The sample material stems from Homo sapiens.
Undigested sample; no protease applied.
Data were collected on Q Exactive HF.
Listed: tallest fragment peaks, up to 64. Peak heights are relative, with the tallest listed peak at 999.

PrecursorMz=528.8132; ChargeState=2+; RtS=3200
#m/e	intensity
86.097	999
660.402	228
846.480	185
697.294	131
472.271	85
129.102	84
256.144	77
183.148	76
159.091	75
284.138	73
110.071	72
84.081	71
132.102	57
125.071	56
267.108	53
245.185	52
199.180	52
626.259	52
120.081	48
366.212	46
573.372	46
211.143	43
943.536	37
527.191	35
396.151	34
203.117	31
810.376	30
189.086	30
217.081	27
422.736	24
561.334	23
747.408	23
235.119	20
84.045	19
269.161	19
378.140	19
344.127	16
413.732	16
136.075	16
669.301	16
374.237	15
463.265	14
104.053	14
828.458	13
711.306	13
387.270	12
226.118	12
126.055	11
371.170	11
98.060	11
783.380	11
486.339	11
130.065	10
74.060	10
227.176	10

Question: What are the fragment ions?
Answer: imm. L/I 86.097; y6 660.402; y7 846.480; y8++ 472.271; PW-CO internal 256.144; a2 183.148; imm. W 159.091; PW internal 284.138; y5 573.372; b2 211.143; y8 943.536; y8-H2O++ 463.265; y3 387.270; PWS internal 371.170; y4 486.339

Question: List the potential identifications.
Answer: LPWSSVLRV
How sure: very high

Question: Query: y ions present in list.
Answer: y3, y4, y5, y6, y7 and y8.

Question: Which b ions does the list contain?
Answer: b2.